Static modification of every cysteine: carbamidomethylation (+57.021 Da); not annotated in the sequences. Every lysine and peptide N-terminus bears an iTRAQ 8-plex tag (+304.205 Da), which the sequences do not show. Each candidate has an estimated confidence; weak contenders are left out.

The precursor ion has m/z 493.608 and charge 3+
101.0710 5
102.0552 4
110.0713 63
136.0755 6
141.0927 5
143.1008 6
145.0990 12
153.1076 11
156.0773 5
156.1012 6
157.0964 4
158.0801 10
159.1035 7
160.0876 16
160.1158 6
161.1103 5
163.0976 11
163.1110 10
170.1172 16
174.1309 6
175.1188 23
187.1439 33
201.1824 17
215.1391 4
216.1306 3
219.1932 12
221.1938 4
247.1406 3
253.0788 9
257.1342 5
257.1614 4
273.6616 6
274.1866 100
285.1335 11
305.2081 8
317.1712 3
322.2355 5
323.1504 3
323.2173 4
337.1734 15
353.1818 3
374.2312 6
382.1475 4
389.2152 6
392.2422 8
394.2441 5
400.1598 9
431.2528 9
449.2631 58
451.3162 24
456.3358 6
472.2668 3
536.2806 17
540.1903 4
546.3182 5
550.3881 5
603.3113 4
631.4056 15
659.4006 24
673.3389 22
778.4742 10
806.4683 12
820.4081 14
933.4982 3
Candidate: SGPLFHFDVR
Estimated probability: 0.99
Chemical formula: C62[13C]7H103N18[15N]O17; Monoisotopic mass: 1477.7985 Da; Explained intensity: 57%; Backbone bonds with an ion: 9 of 9; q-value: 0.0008; Order taken from the database: none
Assigned peaks:
m/z 110.07: imm(H)
m/z 175.12: y1
m/z 257.16: y2-NH3
m/z 274.19: y2
m/z 285.13: internal-FH
m/z 337.17: y5^2+
m/z 389.22: y3
m/z 392.24: b1
m/z 400.16: internal-HFD
m/z 431.25: b2-H2O
m/z 449.26: b2
m/z 472.27: b6^2+
m/z 536.28: y4
m/z 546.32: b3
m/z 603.31: b8^2+
m/z 631.41: a4
m/z 659.40: b4
m/z 673.34: y5
m/z 778.47: a5
m/z 806.47: b5
m/z 820.41: y6
m/z 933.50: y7

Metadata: Sample source (organism): Penaeus vannamei. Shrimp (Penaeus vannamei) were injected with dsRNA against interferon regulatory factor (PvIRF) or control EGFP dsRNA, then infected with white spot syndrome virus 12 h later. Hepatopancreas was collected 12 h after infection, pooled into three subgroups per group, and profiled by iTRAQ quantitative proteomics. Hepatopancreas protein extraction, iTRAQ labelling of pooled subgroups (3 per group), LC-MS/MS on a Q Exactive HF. Digestion protease: trypsin. The spectra were recorded on Q Exactive HF.